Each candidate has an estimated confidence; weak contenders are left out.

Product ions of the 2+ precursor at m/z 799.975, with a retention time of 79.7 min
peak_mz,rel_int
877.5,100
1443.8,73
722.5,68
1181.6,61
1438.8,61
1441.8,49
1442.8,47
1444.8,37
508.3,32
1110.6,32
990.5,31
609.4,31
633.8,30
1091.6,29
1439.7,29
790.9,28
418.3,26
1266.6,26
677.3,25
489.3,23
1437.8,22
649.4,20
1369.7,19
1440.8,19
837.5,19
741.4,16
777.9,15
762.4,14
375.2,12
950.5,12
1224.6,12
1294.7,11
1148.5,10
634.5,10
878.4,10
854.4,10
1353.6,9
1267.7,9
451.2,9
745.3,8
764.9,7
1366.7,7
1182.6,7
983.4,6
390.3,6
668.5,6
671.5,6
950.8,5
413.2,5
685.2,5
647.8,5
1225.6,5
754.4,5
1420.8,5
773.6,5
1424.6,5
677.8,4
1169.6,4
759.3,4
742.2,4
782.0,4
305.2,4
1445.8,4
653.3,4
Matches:
1. (tmtpro)-LAC(cam)LDLTGK(tmtpro) (0.99)
PTMs: a TMTpro tag on the N-terminus, carbamidomethylation on C3 and a TMTpro tag on K9 | Elemental formula: C58[13C]14H125N13[15N]4O20S | Calculated monoisotopic mass: 1597.9359 Da | Matched intensity: 46% | Cleavages seen: 8 of 8 | Source protein: TolB protein (KY5_0227c, A0A291Q171) | Protein positions: 465-473 | Precursor neutral mass: 1597.935 Da | Order taken from the database: none
Annotation: b5 at 877.5 | y4 at 722.5 | y8 at 1181.6 | y2 at 508.3 | y7 at 1110.6 | b6 at 990.5 | y3 at 609.4 | b7 at 1091.6 | precursor-H2O^2 at 790.9 | b1 at 418.3 | b2 at 489.3 | b3 at 649.4 | y5 at 837.5 | b4 at 762.4 | y6 at 950.5 | b8 at 1148.5 | b5 M+1 at 878.4 | y1 at 451.2 | y8 M+1 at 1182.6 | a1 at 390.3

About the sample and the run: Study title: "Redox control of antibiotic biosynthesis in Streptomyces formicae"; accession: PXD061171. Origin (species): Streptomyces formicae. Digested with trypsin. Acquisition: CID on Orbitrap Eclipse. Fragment m/z values are accurate only to about 0.5.